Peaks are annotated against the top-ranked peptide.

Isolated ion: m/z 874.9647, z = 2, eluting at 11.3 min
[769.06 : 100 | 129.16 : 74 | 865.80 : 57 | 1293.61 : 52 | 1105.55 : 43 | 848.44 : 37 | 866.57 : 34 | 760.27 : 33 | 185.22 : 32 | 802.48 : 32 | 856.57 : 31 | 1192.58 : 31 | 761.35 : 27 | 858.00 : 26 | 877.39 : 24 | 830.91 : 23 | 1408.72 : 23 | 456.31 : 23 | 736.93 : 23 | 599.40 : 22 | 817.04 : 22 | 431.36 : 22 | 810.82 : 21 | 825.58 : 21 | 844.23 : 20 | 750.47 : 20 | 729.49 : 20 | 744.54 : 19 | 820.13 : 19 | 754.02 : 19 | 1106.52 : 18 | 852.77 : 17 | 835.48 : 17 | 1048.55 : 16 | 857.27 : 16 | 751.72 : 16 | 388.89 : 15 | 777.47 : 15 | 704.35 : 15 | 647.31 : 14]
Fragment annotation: 129.16 -> y1-H2O; 185.22 -> a2; 431.36 -> y3; 456.31 -> b4; 647.31 -> y5; 761.35 -> y6; 769.06 -> y14(2+); 825.58 -> y15(2+); 848.44 -> y7; 865.80 -> p-H2O(2+); 1048.55 -> y9; 1105.55 -> y10; 1106.52 -> y10+i; 1192.58 -> y11; 1293.61 -> y12; 1408.72 -> y13
Sequence: VIKDTSGSISNTDRQK (very strong, 99%)
PTMs: none
Explained intensity: 53%
Cleavages seen: 11 of 15
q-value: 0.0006
Measured neutral mass: 1747.915 Da
Order taken from the database: S8-I9, T12-D13, R14-K16

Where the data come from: Organism of origin: Sus scrofa domesticus. The sample: strain: Duroc; material: seminal plasma extracellular vesicles; method: nano-LC C18, Orbitrap Fusion Lumos, positive mode, data-dependent acquisition. Proteins were cut into peptides with trypsin. Fragmentation method: HCD. MS2 resolution: low (0.5 m/z tolerance).